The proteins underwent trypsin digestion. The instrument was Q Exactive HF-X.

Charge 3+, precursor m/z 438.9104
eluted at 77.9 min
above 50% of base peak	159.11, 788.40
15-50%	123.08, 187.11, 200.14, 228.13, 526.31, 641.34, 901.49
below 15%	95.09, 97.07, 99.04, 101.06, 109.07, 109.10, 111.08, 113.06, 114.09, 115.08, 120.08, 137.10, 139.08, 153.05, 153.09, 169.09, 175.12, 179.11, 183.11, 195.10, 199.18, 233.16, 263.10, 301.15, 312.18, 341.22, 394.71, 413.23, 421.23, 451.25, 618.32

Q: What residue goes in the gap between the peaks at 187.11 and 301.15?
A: The distance between the peaks is 114.04, which fits the residue mass of asparagine (N), 114.04.

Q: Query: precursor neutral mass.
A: 1313.709 Da [(m/z − 1.00728) × 3].

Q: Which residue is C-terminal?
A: Arginine, R.

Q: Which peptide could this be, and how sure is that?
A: {"SVNLIFN(deam)LTHR": "almost certain, 99%"}

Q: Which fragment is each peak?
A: 120.08 (Imm-F); 159.11 (a2); 175.12 (y1); 187.11 (b2); 200.14 (int(NL-CO)); 228.13 (int(NL)); 263.10 (int(FN(deam))); 301.15 (b3); 312.18 (y2); 341.22 (int(NLI)); 394.71 (y6²⁺); 413.23 (y3); 451.25 (y7²⁺); 526.31 (y4); 641.34 (y5); 788.40 (y6); 901.49 (y7)

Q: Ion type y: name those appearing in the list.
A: y1, y2, y3, y4, y5, y6 and y7.

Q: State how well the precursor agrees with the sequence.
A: The expected m/z is 438.9103, making the error +0.1 ppm.

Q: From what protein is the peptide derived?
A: Oncostatin-M-specific receptor subunit beta (Osmr, A0A9J7JFG1), residues 328 to 338.

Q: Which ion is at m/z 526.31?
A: At m/z 526.31 the ion is y4, which denotes the last 4 residues (LTHR), charge 1+.